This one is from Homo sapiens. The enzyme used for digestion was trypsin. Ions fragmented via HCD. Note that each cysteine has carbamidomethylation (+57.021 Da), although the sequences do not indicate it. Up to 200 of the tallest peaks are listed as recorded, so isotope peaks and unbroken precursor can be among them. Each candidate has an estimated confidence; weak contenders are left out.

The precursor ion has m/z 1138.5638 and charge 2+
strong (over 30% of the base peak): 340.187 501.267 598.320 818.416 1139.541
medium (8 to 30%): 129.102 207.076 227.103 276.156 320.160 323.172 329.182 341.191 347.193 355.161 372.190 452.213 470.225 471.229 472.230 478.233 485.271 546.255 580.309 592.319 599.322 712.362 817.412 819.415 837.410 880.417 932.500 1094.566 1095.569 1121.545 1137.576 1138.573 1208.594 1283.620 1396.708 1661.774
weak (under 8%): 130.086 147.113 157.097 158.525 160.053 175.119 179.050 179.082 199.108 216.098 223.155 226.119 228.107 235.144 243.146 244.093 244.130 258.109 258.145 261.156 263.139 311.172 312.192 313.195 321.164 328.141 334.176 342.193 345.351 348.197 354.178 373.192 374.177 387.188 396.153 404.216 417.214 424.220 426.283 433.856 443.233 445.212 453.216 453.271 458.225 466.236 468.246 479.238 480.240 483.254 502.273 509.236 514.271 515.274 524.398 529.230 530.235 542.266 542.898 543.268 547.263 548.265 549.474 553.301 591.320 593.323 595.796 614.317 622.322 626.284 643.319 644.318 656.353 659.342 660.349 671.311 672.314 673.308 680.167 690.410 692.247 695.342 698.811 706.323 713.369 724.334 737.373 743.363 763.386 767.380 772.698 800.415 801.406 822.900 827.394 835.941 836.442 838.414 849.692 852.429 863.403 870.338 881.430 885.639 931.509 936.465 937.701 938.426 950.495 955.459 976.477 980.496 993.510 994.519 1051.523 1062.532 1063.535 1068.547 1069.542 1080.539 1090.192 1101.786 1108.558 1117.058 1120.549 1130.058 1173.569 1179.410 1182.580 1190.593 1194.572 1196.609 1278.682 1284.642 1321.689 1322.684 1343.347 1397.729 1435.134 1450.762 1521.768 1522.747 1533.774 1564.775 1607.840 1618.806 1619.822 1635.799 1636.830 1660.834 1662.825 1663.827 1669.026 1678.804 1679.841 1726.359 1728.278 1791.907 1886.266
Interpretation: (+43.01)-LSQLEEHLSQLQDNPPQEK
Confidence in the match: 99%
Modified residues: carbamylation on the N-terminus; Formula: C96H154N28O36; Precursor mass error: +2.2 ppm; Bond coverage: 18 of 18; Measured neutral mass: 2275.113 Da
Identified fragments: y1 147.113, y2 276.156, y3 404.216, y4 501.267, y5 598.320, y6 712.362, y7 827.394, y8 955.459, y9 1068.547, y10 1196.609, y11 1283.620, y12 1396.708, y13 1533.774, y13++ 767.380, y14 1662.825, b1 157.097, b2 244.130, b3 372.190, b4 485.271, b5 614.317, b6 743.363, b7 880.417, b8 993.510, b9 1080.539, b10 1208.594, b11 1321.689, b13 1564.775, b14 1678.804, y1-NH3 130.086, y2-H2O 258.145, y3-NH3 387.188, y4-H2O 483.254, y5-H2O 580.309, y6-NH3 695.342, y8-NH3 938.426, y9-NH3 1051.523, y14-H2O++ 822.900, b2-H2O 226.119, b3-H2O 354.178, b3-NH3 355.161, b4-NH3 468.246, b7-NH3 863.403, b8-NH3 976.477, b9-H2O 1062.532, b10-H2O 1190.593, b10-H2O++ 595.796, b14-NH3 1661.774, a1 129.102, a7 852.429, precursor-NH3++ 1130.058, int. SQ 216.098, int. QD 244.093, int. QE 258.109, int. SQL-H2O 311.172, int. PPQ 323.172, int. SQL 329.182, int. EEH 396.153, int. PPQE 452.213, int. SQLE 458.225, int. LEEH 509.236, b3 isotope 373.192, int. PPQE isotope 453.216, y4 isotope 502.273, y5 isotope 599.322, y6 isotope 713.369, b8 isotope 994.519, b9-H2O isotope 1063.535, y9 isotope 1069.542, b11 isotope 1322.684, y14 isotope 1663.827